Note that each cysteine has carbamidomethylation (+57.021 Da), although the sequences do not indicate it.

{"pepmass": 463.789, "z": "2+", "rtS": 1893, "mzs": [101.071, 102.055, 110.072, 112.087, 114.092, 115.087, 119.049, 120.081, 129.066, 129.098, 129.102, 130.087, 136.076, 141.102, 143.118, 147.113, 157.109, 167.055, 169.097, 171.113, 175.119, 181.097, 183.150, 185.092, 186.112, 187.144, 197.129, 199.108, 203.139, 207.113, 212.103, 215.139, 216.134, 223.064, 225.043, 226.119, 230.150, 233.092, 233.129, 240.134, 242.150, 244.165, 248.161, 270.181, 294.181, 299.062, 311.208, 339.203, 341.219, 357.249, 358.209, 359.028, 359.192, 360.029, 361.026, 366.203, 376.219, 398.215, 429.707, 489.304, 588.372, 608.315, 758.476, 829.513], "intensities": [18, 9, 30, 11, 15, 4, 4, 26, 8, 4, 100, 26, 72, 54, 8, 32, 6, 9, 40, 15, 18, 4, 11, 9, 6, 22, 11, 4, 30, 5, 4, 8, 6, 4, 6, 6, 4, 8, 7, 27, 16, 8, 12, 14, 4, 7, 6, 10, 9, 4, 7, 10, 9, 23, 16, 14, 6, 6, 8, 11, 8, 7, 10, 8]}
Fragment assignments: y1+ at 147.11 | y2+ at 248.16 | y3+ at 376.22 | y4+ at 489.30 | y5+ at 588.37 | y7+ at 758.48 | y8+ at 829.51 | b2+ at 169.10 | b3+ at 240.13 | b4+ at 339.20 | y1-H2O+ at 129.10 | y1-NH3+ at 130.09 | y2-H2O+ at 230.15 | y3-H2O+ at 358.21 | y3-NH3+ at 359.19 | a2+ at 141.10 | a4+ at 311.21 | internal AAV at 242.15 | internal AVV at 270.18 | internal VLQ at 341.22 | imm. Q at 101.07
Possible identities: {"PAAVVLQTK": "99%"}
Modifications: none; Molecular formula: C42H75N11O12; Bond coverage: 8 of 8; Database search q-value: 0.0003; Organism: Equus caballus; Observed mass: 925.563 Da

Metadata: The biological material was derived from Equus caballus. Sample details: material: synovial fluid; extract: ProteoMiner depleted. The sample was digested using trypsin. Instrument of acquisition: Q Exactive.